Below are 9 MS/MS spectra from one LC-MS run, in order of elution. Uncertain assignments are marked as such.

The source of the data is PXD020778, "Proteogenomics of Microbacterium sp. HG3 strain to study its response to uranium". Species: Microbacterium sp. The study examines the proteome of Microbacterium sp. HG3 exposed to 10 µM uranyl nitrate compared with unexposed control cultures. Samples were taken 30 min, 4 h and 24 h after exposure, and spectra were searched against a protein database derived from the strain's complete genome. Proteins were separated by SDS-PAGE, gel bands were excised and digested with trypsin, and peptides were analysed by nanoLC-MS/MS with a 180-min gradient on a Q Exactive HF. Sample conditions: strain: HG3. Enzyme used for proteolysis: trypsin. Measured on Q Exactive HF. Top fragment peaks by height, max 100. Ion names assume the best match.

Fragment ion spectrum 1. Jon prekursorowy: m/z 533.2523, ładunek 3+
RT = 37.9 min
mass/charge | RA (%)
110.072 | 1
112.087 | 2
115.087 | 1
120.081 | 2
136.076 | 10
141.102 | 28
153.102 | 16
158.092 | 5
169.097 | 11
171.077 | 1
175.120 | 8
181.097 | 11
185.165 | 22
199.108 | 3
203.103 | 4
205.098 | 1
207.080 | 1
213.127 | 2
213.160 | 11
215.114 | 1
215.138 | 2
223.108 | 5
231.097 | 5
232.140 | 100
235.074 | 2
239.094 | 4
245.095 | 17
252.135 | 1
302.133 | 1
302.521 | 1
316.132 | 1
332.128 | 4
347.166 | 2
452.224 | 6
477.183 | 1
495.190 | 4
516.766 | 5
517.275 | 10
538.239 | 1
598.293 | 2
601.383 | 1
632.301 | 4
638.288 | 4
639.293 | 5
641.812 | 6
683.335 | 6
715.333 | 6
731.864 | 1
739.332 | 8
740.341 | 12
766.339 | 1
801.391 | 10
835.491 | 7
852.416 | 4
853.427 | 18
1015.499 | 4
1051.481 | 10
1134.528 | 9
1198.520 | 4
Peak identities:
175.120 y(1) +R
232.140 y(2) +G
347.166 y(3) +D
517.275 y(5) +GL
632.301 y(6) +D
516.766 y(9) 2+ +PFR
598.293 y(10) 2+ +Y
641.812 y(11) 2+ +S
715.333 y(12) 2+ +M[+15.9949]
169.097 b(2) +AP
316.132 b(3) +M[+15.9949]
158.092 y(1)-NH3
215.114 y(2)-NH3
1015.499 y(9)-NH3
683.335 y(12)-CH4SO 2+
252.135 b(3)-CH4SO
141.102 a(2)
207.080 M[+15.9949]S-CO internal
235.074 M[+15.9949]S internal
245.095 PM[+15.9949] internal
332.128 PM[+15.9949]S internal
495.190 PM[+15.9949]SY internal
112.087 immonium R-NH3
120.081 immonium F
136.076 immonium Y
What it could be:
1) APM[+15.9949]SYPFRDGLDGR: almost certain
Modified residues: oxidation on M3 | Backbone bonds with an ion: 9 of 13 | Precursor neutral mass: 1596.735 Da

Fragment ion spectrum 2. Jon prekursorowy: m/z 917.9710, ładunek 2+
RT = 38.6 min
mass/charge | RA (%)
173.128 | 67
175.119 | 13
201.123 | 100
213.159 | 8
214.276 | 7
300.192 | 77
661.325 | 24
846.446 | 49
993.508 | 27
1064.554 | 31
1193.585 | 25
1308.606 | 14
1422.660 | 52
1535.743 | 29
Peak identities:
175.119 y(1) +R
661.325 y(5)
846.446 y(7) +GK
993.508 y(8) +F
1064.554 y(9) +A
1193.585 y(10) +E
1308.606 y(11) +D
1422.660 y(12) +N
1535.743 y(13) +L
201.123 b(2) +SI
300.192 b(3) +V
173.128 a(2)
213.159 IV internal
What it could be:
1) SIVLNDEAFGKTQQER: almost certain
Modified residues: none | Backbone bonds with an ion: 10 of 15 | Precursor neutral mass: 1833.927 Da

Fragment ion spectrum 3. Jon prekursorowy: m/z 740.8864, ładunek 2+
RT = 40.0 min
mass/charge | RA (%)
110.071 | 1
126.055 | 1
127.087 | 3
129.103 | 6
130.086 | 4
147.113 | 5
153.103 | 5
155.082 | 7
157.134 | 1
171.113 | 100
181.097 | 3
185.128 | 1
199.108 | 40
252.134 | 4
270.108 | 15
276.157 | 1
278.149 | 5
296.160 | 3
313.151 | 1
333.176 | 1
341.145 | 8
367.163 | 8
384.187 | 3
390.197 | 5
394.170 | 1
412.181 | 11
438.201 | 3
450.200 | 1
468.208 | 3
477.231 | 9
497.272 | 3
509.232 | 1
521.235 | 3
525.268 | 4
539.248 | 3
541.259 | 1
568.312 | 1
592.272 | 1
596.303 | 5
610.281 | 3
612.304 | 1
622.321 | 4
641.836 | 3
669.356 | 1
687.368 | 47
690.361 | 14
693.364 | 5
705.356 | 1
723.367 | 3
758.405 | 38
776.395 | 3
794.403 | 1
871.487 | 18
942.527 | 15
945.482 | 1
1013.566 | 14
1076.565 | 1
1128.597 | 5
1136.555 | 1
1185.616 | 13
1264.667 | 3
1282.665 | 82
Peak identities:
147.113 y(1) +K
276.157 y(2) +E
333.176 y(3) +G
390.197 y(4) +G
477.231 y(5) +S
687.368 y(7) +PL
758.405 y(8) +A
871.487 y(9) +I
942.527 y(10) +A
1013.566 y(11) +A
1128.597 y(12) +D
1185.616 y(13) +G
1282.665 y(14) +P
641.836 y(14) 2+
690.361 y(15) 2+ +P
199.108 b(2) +TP
296.160 b(3) +P
468.208 b(5) +GD
539.248 b(6) +A
610.281 b(7) +A
723.367 b(8) +I
794.403 b(9) +A
129.103 y(1)-H2O
130.086 y(1)-NH3
669.356 y(7)-H2O
1264.667 y(14)-H2O
181.097 b(2)-H2O
278.149 b(3)-H2O
450.200 b(5)-H2O
521.235 b(6)-H2O
592.272 b(7)-H2O
705.356 b(8)-H2O
776.395 b(9)-H2O
171.113 a(2)
127.087 PG-CO internal
155.082 PG internal
157.134 AI-CO internal
185.128 AI internal
252.134 PPG internal
270.108 PGD internal
341.145 PGDA internal
367.163 PPGD internal
412.181 PGDAA internal
438.201 PPGDA internal
509.232 PPGDAA internal
525.268 PGDAAI internal
541.259 PLSGGE internal
What it could be:
1) TPPGDAAIAPLSGGEK: almost certain
Modified residues: none | Backbone bonds with an ion: 14 of 15 | Precursor neutral mass: 1479.758 Da

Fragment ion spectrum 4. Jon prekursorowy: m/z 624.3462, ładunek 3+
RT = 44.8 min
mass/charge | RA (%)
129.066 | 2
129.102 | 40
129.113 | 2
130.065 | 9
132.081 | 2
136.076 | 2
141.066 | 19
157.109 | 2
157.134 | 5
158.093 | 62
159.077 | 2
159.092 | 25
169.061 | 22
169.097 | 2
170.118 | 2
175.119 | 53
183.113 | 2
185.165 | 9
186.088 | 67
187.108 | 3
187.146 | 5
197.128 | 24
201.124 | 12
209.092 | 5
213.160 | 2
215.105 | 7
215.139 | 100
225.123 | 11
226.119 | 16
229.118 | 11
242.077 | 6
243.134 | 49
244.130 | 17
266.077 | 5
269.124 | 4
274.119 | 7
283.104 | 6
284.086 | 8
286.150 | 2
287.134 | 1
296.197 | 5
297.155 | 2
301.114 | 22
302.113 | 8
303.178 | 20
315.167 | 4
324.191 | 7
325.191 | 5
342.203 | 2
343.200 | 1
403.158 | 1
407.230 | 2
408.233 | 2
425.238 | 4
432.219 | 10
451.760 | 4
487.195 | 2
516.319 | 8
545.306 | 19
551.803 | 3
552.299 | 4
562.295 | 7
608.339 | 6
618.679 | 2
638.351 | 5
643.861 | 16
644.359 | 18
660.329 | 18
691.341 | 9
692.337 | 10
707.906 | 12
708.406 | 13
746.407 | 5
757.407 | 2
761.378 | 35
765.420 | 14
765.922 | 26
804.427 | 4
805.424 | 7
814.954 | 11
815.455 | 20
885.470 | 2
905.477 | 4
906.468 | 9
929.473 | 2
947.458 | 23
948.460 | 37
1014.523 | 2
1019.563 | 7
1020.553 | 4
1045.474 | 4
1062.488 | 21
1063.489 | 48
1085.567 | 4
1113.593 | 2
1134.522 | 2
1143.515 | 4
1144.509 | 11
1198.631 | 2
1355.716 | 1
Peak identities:
175.119 y(1) +R
516.319 y(4) +LVE
746.407 y(6) +TE
451.760 y(7) 2+ +R
551.803 y(9) 2+ +AE
608.339 y(10) 2+ +I
643.861 y(11) 2+ +A
707.906 y(12) 2+ +K
765.420 y(13) 2+ +D
814.954 y(14) 2+ +V
243.134 b(2) +EL
342.203 b(3) +V
1355.716 b(12)
157.109 y(1)-H2O
158.093 y(1)-NH3
286.150 y(2)-H2O
287.134 y(2)-NH3
1014.523 y(8)-NH3
1085.567 y(9)-NH3
225.123 b(2)-H2O
324.191 b(3)-H2O
638.351 b(6)-H2O
215.139 a(2)
315.167 DKA internal
343.200 VDK internal
129.113 immonium R
644.359 y(11) 2+ isotope
708.406 y(12) 2+ isotope
815.455 y(14) 2+ isotope
What it could be:
1) ELVDKAIAERTELVER: almost certain
Modified residues: none | Backbone bonds with an ion: 10 of 15 | Precursor neutral mass: 1870.017 Da

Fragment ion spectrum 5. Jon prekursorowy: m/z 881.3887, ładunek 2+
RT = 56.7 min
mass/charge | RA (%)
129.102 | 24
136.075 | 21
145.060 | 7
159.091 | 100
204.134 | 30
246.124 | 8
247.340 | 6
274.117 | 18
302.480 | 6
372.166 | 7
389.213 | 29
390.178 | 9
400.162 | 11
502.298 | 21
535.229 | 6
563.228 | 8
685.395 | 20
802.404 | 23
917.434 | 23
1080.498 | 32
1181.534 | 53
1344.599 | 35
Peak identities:
204.134 y(2) +GK
389.213 y(4) +GQ
502.298 y(5) +L
802.404 y(8) +GDQ
917.434 y(9) +D
1080.498 y(10) +Y
1181.534 y(11) +T
1344.599 y(12) +Y
145.060 b(2) +SG
129.102 y(1)-H2O
400.162 b(4)-H2O
563.228 b(5)-H2O
246.124 SW-CO internal
274.117 SW internal
136.075 immonium Y
159.091 immonium W
What it could be:
1) SGSWYTYDGDQLGQGK: almost certain
Modified residues: none | Backbone bonds with an ion: 9 of 15 | Precursor neutral mass: 1760.763 Da

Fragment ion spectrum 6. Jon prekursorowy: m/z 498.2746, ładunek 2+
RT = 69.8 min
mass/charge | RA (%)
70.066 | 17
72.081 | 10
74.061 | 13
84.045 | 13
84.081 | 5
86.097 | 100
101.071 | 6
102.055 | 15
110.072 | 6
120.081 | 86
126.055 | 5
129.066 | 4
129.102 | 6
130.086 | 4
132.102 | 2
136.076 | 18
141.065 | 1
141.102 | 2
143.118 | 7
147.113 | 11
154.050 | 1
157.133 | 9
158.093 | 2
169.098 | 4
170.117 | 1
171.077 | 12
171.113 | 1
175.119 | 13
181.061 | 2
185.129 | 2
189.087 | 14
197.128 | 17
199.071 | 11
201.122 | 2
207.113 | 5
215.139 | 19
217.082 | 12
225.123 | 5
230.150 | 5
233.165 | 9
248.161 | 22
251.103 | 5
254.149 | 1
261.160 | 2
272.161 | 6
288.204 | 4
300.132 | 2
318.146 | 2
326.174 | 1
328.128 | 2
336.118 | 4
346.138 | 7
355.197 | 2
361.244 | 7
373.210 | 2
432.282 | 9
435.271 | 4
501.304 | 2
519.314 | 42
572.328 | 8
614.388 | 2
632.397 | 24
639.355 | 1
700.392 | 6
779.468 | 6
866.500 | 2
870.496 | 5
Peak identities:
147.113 y(1) +K
248.161 y(2) +T
361.244 y(3) +L
432.282 y(4) +A
519.314 y(5) +S
632.397 y(6) +L
779.468 y(7) +F
866.500 y(8) +S
217.082 b(2) +ES
129.102 y(1)-H2O
130.086 y(1)-NH3
230.150 y(2)-H2O
501.304 y(5)-H2O
614.388 y(6)-H2O
199.071 b(2)-H2O
346.138 b(3)-H2O
102.055 a(1)
189.087 a(2)
157.133 AL-CO internal
185.129 AL internal
197.128 LT-H2O internal
201.122 LS internal
215.139 LT internal
233.165 FL-CO internal
254.149 LSA-H2O internal
261.160 FL internal
272.161 LSA internal
373.210 SALT internal
74.061 immonium T
84.045 immonium E-H2O
84.081 immonium K-NH3
86.097 immonium L/I
120.081 immonium F
What it could be:
1) ESFLSALTK: almost certain
Modified residues: none | Backbone bonds with an ion: 8 of 8 | Precursor neutral mass: 994.535 Da
Further peaks fit a co-eluting peptide: ELTDYGIQHFLR [z=3] - y(1) 175.119, y(2) 288.204, y(3) 435.271, y(4) 572.328, y(5) 700.392, y(7) 870.496

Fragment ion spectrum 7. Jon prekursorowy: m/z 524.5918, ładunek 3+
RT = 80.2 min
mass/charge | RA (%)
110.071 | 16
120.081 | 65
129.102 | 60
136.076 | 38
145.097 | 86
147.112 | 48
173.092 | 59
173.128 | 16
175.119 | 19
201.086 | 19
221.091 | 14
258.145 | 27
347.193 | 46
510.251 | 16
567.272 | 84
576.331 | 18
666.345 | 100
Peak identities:
147.112 y(1) +K
347.193 y(3) +AE
510.251 y(4) +Y
567.272 y(5) +G
666.345 y(6) +V
173.092 b(2) +TA
129.102 y(1)-H2O
258.145 y(2)-H2O
145.097 a(2)
201.086 AE internal
221.091 GY internal
136.076 immonium Y
What it could be:
1) TASSMIDTVVGYAEK: more likely than not
2) TAASM[+15.9949]IDTVVGYAEK: less likely
Precursor neutral mass: 1570.754 Da

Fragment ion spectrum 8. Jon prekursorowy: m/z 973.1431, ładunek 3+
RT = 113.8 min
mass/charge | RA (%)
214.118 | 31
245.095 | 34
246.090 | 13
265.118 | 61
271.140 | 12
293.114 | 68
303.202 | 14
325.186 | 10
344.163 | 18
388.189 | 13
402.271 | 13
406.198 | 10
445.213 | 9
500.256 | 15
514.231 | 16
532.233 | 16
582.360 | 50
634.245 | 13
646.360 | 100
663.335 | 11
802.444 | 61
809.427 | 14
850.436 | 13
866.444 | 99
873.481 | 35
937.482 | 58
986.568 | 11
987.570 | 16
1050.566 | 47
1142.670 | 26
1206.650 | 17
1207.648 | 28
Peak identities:
303.202 y(3) +GVK
402.271 y(4) +V
646.360 y(6) +PM[+15.9949]
809.427 y(7) +Y
866.444 y(8) +G
937.482 y(9) +A
1050.566 y(10) +L
1206.650 y(12) +GV
293.114 b(2) +EY
406.198 b(3) +I
663.335 b(6) +GSI
582.360 y(6)-CH4SO
802.444 y(8)-CH4SO
873.481 y(9)-CH4SO
986.568 y(10)-CH4SO
388.189 b(3)-H2O
445.213 b(4)-H2O
265.118 a(2)
214.118 NV internal
245.095 PM[+15.9949] internal
246.090 MN internal
271.140 NVG internal
344.163 PM[+15.9949]V internal
500.256 PM[+15.9949]VGV internal
What it could be:
1) EYIGSIDAGFQDAMNVGVLAGYPM[+15.9949]VGVK: highly likely
Modified residues: oxidation on M24 | Backbone bonds with an ion: 11 of 27 | Precursor neutral mass: 2916.407 Da

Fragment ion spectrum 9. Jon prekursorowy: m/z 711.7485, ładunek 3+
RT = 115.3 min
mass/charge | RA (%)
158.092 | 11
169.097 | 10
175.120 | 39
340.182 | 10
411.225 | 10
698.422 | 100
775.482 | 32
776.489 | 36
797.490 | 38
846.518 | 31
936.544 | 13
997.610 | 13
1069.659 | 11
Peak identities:
175.120 y(1) +R
698.422 y(6)
797.490 y(7) +V
997.610 y(9) +SL
158.092 y(1)-NH3
169.097 PA internal
411.225 PAIE internal
What it could be:
1) IGVNATVPAIEASLVPELLAR: highly likely
Modified residues: none | Backbone bonds with an ion: 4 of 20 | Precursor neutral mass: 2132.224 Da